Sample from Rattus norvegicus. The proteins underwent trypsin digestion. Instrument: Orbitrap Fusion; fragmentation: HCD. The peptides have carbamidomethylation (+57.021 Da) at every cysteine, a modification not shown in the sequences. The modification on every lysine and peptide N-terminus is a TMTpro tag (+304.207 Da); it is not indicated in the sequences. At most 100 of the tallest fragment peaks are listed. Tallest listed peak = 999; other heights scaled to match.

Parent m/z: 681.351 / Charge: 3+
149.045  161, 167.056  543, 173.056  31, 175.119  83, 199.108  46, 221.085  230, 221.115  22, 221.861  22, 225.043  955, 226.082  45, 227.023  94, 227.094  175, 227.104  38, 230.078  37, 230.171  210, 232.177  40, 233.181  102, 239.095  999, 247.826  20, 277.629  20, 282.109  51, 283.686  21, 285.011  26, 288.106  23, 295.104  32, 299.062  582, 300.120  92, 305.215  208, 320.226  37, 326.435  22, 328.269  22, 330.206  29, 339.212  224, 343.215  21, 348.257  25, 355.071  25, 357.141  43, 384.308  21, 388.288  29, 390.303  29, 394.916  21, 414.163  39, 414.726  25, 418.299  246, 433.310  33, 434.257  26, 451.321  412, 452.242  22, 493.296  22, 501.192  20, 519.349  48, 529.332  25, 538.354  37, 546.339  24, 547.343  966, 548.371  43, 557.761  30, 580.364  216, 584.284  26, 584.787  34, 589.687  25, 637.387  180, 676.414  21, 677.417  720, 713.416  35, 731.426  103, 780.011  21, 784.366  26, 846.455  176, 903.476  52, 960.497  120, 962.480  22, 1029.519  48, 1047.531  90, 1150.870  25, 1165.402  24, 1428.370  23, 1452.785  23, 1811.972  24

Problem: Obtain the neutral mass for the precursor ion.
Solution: 2041.031 Da, found by subtracting 1.00728 from the m/z and multiplying the difference by 3.

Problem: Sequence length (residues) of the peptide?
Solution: Length: 14 residues.

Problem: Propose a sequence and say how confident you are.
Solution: LEPSDGGSCSAPEK
Reliability: very strong

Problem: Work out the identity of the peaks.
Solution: {"internal-DGG": 230.08, "internal-PSD-H2O": 282.11, "internal-PSD": 300.12, "intact tag": 305.22, "y3-H2O++": 330.21, "y3++": 339.21, "internal-PSDG": 357.14, "a1+": 390.30, "internal-PSDGG": 414.16, "b1+": 418.30, "y1-H2O+": 433.31, "y1+": 451.32, "internal-PSDGGS": 501.19, "a2+": 519.35, "b2-H2O+": 529.33, "b2+": 547.34, "y2+": 580.36, "y3+": 677.42, "b4-H2O+": 713.42, "b4+": 731.43, "b5+": 846.46, "b6+": 903.48, "b7+": 960.50, "b8-H2O+": 1029.52, "b8+": 1047.53}

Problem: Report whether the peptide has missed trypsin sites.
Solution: There are none.

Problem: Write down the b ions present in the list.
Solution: b1, b2, b4, b5, b6, b7 and b8.